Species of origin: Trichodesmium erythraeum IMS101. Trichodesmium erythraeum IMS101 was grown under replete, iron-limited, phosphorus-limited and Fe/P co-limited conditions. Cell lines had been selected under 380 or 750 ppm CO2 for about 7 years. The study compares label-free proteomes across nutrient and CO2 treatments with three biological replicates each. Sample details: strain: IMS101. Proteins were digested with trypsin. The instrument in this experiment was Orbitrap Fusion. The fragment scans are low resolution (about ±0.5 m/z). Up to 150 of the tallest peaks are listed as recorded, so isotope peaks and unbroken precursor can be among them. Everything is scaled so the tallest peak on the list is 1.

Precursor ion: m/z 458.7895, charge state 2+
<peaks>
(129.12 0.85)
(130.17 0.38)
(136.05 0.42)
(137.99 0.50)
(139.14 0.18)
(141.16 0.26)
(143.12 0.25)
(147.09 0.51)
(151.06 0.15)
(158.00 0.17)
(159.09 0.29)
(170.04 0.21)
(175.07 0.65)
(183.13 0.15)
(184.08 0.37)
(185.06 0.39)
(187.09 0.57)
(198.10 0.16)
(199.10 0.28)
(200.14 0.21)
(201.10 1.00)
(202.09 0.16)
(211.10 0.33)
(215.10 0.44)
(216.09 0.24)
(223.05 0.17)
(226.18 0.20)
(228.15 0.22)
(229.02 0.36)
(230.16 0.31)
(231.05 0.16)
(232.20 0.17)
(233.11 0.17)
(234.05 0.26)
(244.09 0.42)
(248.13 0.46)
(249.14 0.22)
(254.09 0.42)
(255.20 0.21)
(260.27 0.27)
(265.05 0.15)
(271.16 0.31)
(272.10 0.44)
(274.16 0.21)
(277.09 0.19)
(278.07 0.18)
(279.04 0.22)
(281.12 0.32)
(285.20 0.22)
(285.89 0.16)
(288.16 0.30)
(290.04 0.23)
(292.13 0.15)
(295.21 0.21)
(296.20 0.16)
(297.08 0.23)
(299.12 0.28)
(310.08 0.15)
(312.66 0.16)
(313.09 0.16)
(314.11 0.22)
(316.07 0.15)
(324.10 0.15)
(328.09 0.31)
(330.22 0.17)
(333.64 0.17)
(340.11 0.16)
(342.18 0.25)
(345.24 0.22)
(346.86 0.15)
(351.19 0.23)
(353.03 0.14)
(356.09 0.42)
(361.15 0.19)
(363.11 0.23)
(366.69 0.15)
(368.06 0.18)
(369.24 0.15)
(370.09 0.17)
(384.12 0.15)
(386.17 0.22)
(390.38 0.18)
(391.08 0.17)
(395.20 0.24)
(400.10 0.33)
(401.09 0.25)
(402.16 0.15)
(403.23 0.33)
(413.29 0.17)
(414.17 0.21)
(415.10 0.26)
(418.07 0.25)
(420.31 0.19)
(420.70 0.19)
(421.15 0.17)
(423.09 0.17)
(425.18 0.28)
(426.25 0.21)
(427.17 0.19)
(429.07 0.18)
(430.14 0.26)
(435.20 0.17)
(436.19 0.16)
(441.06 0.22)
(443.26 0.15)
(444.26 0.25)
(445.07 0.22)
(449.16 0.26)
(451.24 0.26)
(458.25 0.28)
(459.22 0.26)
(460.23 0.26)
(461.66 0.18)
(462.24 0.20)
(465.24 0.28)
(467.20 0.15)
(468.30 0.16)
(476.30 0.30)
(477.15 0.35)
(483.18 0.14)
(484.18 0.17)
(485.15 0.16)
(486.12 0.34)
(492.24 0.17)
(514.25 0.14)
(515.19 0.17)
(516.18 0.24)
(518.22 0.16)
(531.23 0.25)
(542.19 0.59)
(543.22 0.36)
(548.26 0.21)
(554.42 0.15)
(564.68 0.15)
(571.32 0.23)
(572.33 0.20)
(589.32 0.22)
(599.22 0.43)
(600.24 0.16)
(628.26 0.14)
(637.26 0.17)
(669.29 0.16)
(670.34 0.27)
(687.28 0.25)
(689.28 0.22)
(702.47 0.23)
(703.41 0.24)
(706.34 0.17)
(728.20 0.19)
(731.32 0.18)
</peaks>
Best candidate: ITIILDTK (prob. 90%)
Modifications: none
Chemical formula: C42H77N9O13
Precursor mass error: +0.4 ppm
Bond coverage: 6 of 7
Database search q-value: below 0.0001
Protein: Dolichol-phosphate mannosyltransferase (Tery_3784, Q10Y43)
Position in protein: 56-63
Species: Trichodesmium erythraeum
Marked peaks:
  129.12 y1-H2O
  147.09 y1
  187.09 a2
  215.10 b2
  248.13 y2
  328.09 b3
  363.11 y3
  476.30 y4
  554.42 b5
  589.32 y5
  702.47 y6